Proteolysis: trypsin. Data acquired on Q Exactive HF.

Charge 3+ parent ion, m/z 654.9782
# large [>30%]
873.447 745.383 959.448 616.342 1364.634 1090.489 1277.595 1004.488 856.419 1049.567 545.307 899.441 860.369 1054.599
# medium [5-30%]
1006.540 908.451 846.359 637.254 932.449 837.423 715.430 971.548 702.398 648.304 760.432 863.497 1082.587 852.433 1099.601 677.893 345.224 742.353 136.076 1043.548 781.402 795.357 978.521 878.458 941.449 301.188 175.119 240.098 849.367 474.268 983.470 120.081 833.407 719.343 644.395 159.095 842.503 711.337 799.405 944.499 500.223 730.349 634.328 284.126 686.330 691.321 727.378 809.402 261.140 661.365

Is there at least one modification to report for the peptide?
Yes. Mods: carbamidomethylation on C8.

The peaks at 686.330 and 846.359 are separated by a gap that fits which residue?
The gap amounts to 160.029; the matching residue is cysteine (C) with carbamidomethylation at residue mass 160.031.

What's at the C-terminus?
Arginine (R)

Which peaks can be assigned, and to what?
175.119 y1 +R
345.224 y3 +GL
474.268 y4 +E
545.307 y5 +A
616.342 y6 +A
745.383 y7 +E
873.447 y8 +Q
1004.488 y9 +M
1277.595 y11 +C(cam)L
1364.634 y12 +S
686.330 b7
846.359 b8 +C(cam)
959.448 b9 +L
1090.489 b10 +M
727.378 y7-H2O
856.419 y8-NH3
742.353 y13-H2O^2
120.081 Imm-F

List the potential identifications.
  VSGAFHSC(cam)LMQEAAEGLR (0.99)

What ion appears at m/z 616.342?
It is y6 at m/z 616.342: the last 6 residues (AAEGLR), charge 1+.

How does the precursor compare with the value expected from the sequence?
Calculated m/z: 654.9769; error: +2.0 ppm.

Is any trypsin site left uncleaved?
None were missed.